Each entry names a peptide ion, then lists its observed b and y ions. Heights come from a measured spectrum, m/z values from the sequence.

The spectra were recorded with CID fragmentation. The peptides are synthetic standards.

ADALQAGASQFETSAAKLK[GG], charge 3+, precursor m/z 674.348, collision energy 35
picco 258.108: 19 [b3]
picco 261.156: 11 [y1]
picco 366.224: 2 [y6++]
picco 371.193: 22 [b4]
picco 374.240: 13 [y2]
picco 416.748: 3 [y7++]
picco 481.269: 9 [y8++]
picco 499.251: 25 [b5]
picco 502.335: 18 [y3]
picco 554.803: 7 [y9++]
picco 570.288: 33 [b6]
picco 573.372: 47 [y4]
picco 618.833: 6 [y10++]
picco 627.310: 8 [b7]
picco 644.409: 25 [y5]
picco 662.349: 31 [y11++]
picco 698.347: 36 [b8]
picco 726.378: 79 [y13++]
picco 731.441: 17 [y6]
picco 761.897: 100 [y14++]
picco 785.379: 3 [b9]
picco 824.402: 2 [b17++]
picco 825.926: 88 [y15++]
picco 832.489: 12 [y7]
picco 880.944: 12 [b18++]
picco 882.468: 25 [y16++]
picco 913.437: 4 [b10]
picco 917.987: 34 [y17++]
picco 961.531: 3 [y8]
picco 975.500: 2 [y18++]
picco 1060.506: 3 [b11]
picco 1108.600: 1 [y9]
picco 1189.548: 3 [b12]

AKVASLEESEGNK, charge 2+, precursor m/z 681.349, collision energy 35
picco 200.139: 6 [b2]
picco 285.684: 3 [b6++]
picco 299.208: 15 [b3]
picco 318.177: 9 [y3]
picco 332.151: 1 [y6++]
picco 370.245: 13 [b4]
picco 396.672: 3 [y7++]
picco 414.727: 12 [b8++]
picco 447.220: 11 [y4]
picco 453.214: 2 [y8++]
picco 457.277: 4 [b5]
picco 458.243: 2 [b9++]
picco 496.730: 4 [y9++]
picco 522.764: 3 [b10++]
picco 532.249: 3 [y10++]
picco 534.252: 16 [y5]
picco 551.275: 5 [b11++]
picco 570.361: 14 [b6]
picco 581.783: 9 [y11++]
picco 608.296: 8 [b12++]
picco 645.830: 16 [y12++]
picco 663.294: 100 [y6]
picco 699.404: 9 [b7]
picco 792.337: 28 [y7]
picco 828.446: 11 [b8]
picco 905.421: 19 [y8]
picco 915.478: 10 [b9]
picco 992.453: 47 [y9]
picco 1044.521: 14 [b10]
picco 1063.490: 54 [y10]
picco 1101.542: 5 [b11]
picco 1162.559: 57 [y11]
picco 1215.585: 12 [b12]

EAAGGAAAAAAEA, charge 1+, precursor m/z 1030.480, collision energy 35
picco 503.246: 2 [y6]
picco 528.241: 4 [b7]
picco 599.278: 8 [b8]
picco 670.315: 20 [b9]
picco 702.342: 1 [y9]
picco 741.353: 35 [b10]
picco 759.363: 2 [y10]
picco 812.390: 40 [b11]
picco 830.400: 2 [y11]
picco 941.432: 100 [b12]

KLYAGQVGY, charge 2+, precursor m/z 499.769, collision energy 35
picco 182.081: 32 [y1]
picco 239.103: 65 [y2]
picco 242.186: 6 [b2]
picco 338.171: 30 [y3]
picco 380.721: 3 [b7++]
picco 405.250: 21 [b3]
picco 409.232: 11 [b8++]
picco 466.230: 5 [y4]
picco 476.287: 41 [b4]
picco 523.251: 19 [y5]
picco 533.308: 8 [b5]
picco 594.288: 20 [y6]
picco 661.367: 40 [b6]
picco 757.352: 11 [y7]
picco 760.435: 100 [b7]
picco 817.457: 53 [b8]

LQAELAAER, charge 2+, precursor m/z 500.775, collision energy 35
picco 175.119: 1 [y1]
picco 242.150: 31 [b2]
picco 304.162: 3 [y2]
picco 313.187: 8 [b3]
picco 375.199: 10 [y3]
picco 442.230: 6 [b4]
picco 444.233: 6 [y8++]
picco 446.236: 15 [y4]
picco 555.314: 5 [b5]
picco 559.320: 13 [y5]
picco 626.351: 5 [b6]
picco 688.362: 16 [y6]
picco 697.388: 2 [b7]
picco 759.400: 100 [y7]
picco 826.430: 2 [b8]
picco 887.458: 1 [y8]

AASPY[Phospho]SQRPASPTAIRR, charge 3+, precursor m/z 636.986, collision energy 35
picco 230.114: 1 [b3]
picco 357.224: 5 [y6++]
picco 400.741: 4 [y7++]
picco 484.785: 22 [y9++]
picco 555.242: 15 [b10++]
picco 562.836: 5 [y10++]
picco 598.758: 11 [b11++]
picco 616.389: 3 [y5]
picco 626.865: 3 [y11++]
picco 670.381: 5 [y12++]
picco 713.442: 1 [y6]
picco 791.896: 12 [y13++]
picco 840.422: 100 [y14++]
picco 867.920: 7 [b16++]
picco 883.939: 52 [y15++]
picco 919.457: 4 [y16++]
picco 941.388: 5 [b8]

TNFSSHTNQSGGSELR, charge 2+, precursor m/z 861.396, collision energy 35
picco 288.203: 12 [y2]
picco 363.166: 5 [b3]
picco 417.246: 2 [y3]
picco 450.198: 5 [b4]
picco 474.231: 7 [y9++]
picco 504.278: 9 [y4]
picco 509.223: 7 [b9++]
picco 524.755: 5 [y10++]
picco 537.230: 2 [b5]
picco 561.299: 9 [y5]
picco 581.250: 5 [b11++]
picco 593.284: 19 [y11++]
picco 618.321: 35 [y6]
picco 636.800: 19 [y12++]
picco 653.276: 2 [b13++]
picco 674.289: 23 [b6]
picco 680.316: 28 [y13++]
picco 705.353: 47 [y7]
picco 717.798: 5 [b14++]
picco 753.850: 44 [y14++]
picco 774.340: 5 [b15++]
picco 775.337: 21 [b7]
picco 810.872: 9 [y15++]
picco 833.411: 100 [y8]
picco 889.380: 12 [b8]
picco 947.454: 53 [y9]
picco 1017.438: 19 [b9]
picco 1048.502: 74 [y10]
picco 1104.470: 12 [b10]
picco 1161.492: 16 [b11]
picco 1185.561: 42 [y11]
picco 1218.513: 5 [b12]
picco 1272.593: 28 [y12]
picco 1305.545: 5 [b13]
picco 1359.625: 19 [y13]
picco 1434.588: 19 [b14]
picco 1506.693: 2 [y14]
picco 1547.672: 16 [b15]

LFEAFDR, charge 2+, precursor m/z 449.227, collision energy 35
picco 175.119: 1 [y1]
picco 261.160: 41 [b2]
picco 290.146: 3 [y2]
picco 390.202: 12 [b3]
picco 392.685: 4 [y6++]
picco 437.214: 14 [y3]
picco 461.239: 5 [b4]
picco 508.251: 24 [y4]
picco 608.308: 1 [b5]
picco 637.294: 100 [y5]
picco 723.335: 1 [b6]
picco 784.362: 6 [y6]

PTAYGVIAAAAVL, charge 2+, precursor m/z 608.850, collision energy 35
picco 231.170: 18 [y2]
picco 373.245: 18 [y4]
picco 444.282: 27 [y5]
picco 490.230: 9 [b5]
picco 515.319: 45 [y6]
picco 589.298: 91 [b6]
picco 628.403: 100 [y7]
picco 702.382: 45 [b7]
picco 773.419: 55 [b8]
picco 844.456: 36 [b9]
picco 915.493: 45 [b10]
picco 986.531: 82 [b11]
picco 1085.599: 18 [b12]

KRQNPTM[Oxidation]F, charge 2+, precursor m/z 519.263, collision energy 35
picco 166.086: 2 [y1]
picco 285.203: 4 [b2]
picco 313.122: 22 [y2]
picco 363.206: 12 [b6++]
picco 413.262: 10 [b3]
picco 414.169: 12 [y3]
picco 436.724: 72 [b7++]
picco 455.216: 2 [y7++]
picco 511.222: 100 [y4]
picco 527.305: 30 [b4]
picco 624.358: 4 [b5]
picco 625.265: 6 [y5]
picco 725.405: 16 [b6]
picco 753.324: 2 [y6]
picco 909.425: 12 [y7]

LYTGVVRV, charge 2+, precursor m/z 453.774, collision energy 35
picco 274.187: 6 [y2]
picco 277.155: 43 [b2]
picco 315.700: 3 [y6++]
picco 373.256: 14 [y3]
picco 378.202: 14 [b3]
picco 395.235: 17 [b7++]
picco 435.224: 3 [b4]
picco 472.324: 6 [y4]
picco 529.346: 20 [y5]
picco 534.292: 9 [b5]
picco 630.393: 100 [y6]
picco 789.462: 3 [b7]

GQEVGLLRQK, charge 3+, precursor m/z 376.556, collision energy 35
picco 186.087: 12 [b2]
picco 315.130: 2 [b3]
picco 357.735: 10 [y6++]
picco 407.269: 16 [y7++]
picco 471.790: 100 [y8++]

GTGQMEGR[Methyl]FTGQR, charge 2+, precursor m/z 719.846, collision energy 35
picco 303.178: 2 [y2]
picco 344.156: 6 [b4]
picco 360.199: 13 [y3]
picco 416.193: 3 [b8++]
picco 418.230: 93 [y7++]
picco 461.247: 25 [y4]
picco 475.197: 19 [b5]
picco 482.752: 6 [y8++]
picco 489.727: 13 [b9++]
picco 540.251: 5 [b10++]
picco 548.272: 18 [y9++]
picco 568.761: 19 [b11++]
picco 604.240: 24 [b6]
picco 608.315: 56 [y5]
picco 612.301: 17 [y10++]
picco 632.791: 15 [b12++]
picco 640.812: 26 [y11++]
picco 661.261: 7 [b7]
picco 691.336: 100 [y12++]
picco 831.378: 16 [b8]
picco 835.453: 10 [y7]
picco 978.446: 20 [b9]
picco 1079.494: 20 [b10]
picco 1095.536: 2 [y9]
picco 1136.515: 12 [b11]
picco 1264.574: 61 [b12]

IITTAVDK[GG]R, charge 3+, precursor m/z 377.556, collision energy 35
picco 175.119: 2 [y1]
picco 209.132: 5 [y2++]
picco 227.175: 16 [b2]
picco 266.646: 3 [y3++]
picco 316.180: 6 [y4++]
picco 328.223: 1 [b3]
picco 351.698: 3 [y5++]
picco 402.222: 4 [y6++]
picco 417.257: 6 [y2]
picco 452.746: 100 [y7++]
picco 500.308: 15 [b5]
picco 509.288: 21 [y8++]
picco 532.284: 11 [y3]
picco 631.352: 3 [y4]
picco 702.389: 6 [y5]